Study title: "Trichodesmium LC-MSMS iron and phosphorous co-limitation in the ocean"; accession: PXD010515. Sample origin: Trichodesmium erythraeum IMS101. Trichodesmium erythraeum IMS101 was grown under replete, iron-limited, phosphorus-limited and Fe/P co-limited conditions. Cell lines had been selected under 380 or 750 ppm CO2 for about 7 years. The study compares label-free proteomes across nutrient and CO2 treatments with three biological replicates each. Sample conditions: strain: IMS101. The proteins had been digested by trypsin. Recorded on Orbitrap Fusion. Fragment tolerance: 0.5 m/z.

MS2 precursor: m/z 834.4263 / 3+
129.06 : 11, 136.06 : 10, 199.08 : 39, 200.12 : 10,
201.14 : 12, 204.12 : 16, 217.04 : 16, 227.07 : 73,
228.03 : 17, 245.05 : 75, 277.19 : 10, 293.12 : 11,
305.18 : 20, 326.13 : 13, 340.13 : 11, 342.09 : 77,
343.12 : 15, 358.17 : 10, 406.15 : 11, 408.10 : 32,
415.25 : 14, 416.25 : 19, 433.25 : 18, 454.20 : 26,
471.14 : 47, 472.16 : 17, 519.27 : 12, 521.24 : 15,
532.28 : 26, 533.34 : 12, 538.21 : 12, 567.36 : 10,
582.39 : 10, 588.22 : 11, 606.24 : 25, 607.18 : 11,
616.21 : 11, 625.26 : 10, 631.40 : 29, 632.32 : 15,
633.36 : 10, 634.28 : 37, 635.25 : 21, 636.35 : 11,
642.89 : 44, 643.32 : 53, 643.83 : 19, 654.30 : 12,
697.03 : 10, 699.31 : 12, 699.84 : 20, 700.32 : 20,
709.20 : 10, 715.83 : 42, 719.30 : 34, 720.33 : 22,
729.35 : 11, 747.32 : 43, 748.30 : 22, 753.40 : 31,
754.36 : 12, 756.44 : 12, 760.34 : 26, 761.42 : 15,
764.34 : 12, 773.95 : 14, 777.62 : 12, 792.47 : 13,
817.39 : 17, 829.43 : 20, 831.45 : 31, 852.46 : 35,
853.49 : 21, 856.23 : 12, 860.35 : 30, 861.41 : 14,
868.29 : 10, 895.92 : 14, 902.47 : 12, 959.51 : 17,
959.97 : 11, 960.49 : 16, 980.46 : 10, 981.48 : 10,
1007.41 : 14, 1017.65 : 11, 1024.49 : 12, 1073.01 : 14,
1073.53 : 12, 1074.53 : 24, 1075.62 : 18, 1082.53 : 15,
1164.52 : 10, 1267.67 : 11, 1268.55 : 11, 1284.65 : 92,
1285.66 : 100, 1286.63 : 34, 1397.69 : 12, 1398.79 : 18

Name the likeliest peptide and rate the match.
- EDLPEDEYLLPLDKAEVVQTGK 99%

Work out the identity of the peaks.
m/z 129.06: y1-H2O
m/z 136.06: immonium Y
m/z 204.12: y2
m/z 217.04: a2
m/z 227.07: b2-H2O
m/z 245.05: b2
m/z 305.18: y3
m/z 340.13: b3-H2O
m/z 358.17: b3
m/z 415.25: y4-H2O
m/z 416.25: y8++ or y4-NH3
m/z 433.25: y4
m/z 532.28: y5
m/z 533.34: y5 iso1
m/z 631.40: y6
m/z 632.32: y6 iso1
m/z 643.32: y12++
m/z 699.84: y13++
m/z 753.40: y20+++
m/z 756.44: y14++
m/z 760.34: y7
m/z 761.42: y7 iso1
m/z 831.45: y8
m/z 902.47: y16++
m/z 959.51: y9
m/z 959.97: y17++
m/z 1024.49: y18++
m/z 1073.01: y19++
m/z 1074.53: y10
m/z 1075.62: y10 iso1
m/z 1267.67: y12-NH3
m/z 1284.65: y12
m/z 1397.69: y13

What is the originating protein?
Transketolase, central region (Tery_5078, Q10UU3), residues 181 to 202.

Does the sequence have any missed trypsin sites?
The peptide has 1, after K14.

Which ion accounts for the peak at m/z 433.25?
The signal at m/z 433.25 corresponds to y4, namely the last 4 residues (QTGK), charge 1+.

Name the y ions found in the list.
y2, y3, y4, y5, y6, y7, y8, y9, y10, y12, y13, y14, y16, y17, y18, y19 and y20.